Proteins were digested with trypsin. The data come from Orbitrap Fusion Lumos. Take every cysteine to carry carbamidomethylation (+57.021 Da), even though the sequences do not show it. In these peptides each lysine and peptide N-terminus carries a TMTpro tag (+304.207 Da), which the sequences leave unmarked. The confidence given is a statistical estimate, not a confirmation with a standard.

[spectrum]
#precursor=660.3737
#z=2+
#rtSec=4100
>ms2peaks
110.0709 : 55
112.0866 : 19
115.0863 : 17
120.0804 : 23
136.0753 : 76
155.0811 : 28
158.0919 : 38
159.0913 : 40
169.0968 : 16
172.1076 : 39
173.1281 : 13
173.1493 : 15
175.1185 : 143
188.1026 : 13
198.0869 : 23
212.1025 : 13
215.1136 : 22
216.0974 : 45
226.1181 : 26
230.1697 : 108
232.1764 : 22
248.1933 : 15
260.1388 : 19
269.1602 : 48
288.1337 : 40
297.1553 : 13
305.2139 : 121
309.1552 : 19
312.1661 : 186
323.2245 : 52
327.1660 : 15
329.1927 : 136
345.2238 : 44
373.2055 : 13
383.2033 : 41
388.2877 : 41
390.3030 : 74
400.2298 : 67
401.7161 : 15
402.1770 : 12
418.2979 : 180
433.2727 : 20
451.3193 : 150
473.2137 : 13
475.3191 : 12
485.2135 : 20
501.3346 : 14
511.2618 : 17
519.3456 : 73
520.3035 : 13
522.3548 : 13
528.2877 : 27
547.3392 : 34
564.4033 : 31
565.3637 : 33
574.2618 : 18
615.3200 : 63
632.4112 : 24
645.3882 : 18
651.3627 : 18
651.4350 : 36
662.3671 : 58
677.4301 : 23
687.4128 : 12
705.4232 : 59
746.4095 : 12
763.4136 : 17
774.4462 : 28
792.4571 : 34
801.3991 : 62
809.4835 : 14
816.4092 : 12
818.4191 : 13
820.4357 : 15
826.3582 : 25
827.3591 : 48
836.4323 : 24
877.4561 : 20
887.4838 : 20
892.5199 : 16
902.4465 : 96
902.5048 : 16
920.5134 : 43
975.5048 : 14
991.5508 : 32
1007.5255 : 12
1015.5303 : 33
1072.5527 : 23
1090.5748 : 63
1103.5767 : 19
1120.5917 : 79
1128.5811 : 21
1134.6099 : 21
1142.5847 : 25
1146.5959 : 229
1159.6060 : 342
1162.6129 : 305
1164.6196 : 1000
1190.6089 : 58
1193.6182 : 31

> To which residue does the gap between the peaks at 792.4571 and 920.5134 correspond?
The residue matching the gap of 128.0563 is glutamine (Q), residue mass 128.0586.

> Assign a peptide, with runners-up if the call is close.
1) LTWSQAPGR	near certain

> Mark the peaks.
y(3)-NH3+ 312.1661, b(1)+ 418.2979, y(1)+ 175.1185, y(3)+ 329.1927, intact tag 305.2139, y(8)+ 902.4465, a(1)+ 390.3030, b(2)+ 519.3456, y(4)+ 400.2298, y(6)+ 615.3200, y(7)+ 801.3991, b(3)+ 705.4232, b(5)+ 920.5134, y(4)-NH3+ 383.2033, immonium W 159.0913, y(1)-NH3+ 158.0919, b(4)+ 792.4571, b(6)+ 991.5508, b(4)-H2O+ 774.4462, y(5)+ 528.2877, internal APG 226.1181, a(3)+ 677.4301, y(2)-NH3+ 215.1136, immonium R-NH3 112.0866, precursor-H2O++ 651.3627, y(5)-NH3+ 511.2618, b(5)-H2O+ 902.5048, a(5)+ 892.5199, b(2)-H2O+ 501.3346, internal QAP 297.1553, internal WSQA 473.2137, b(3)-H2O+ 687.4128, internal WSQ 402.1770
Probably co-isolated: IEDTGGSGGSYSIK (3+), giving y(1)+ 451.3193, b(2)+ 547.3392, y(2)+ 564.4033, y(3)+ 651.4350, b(3)+ 662.3671, b(4)+ 763.4136, b(5)+ 820.4357, b(6)+ 877.4561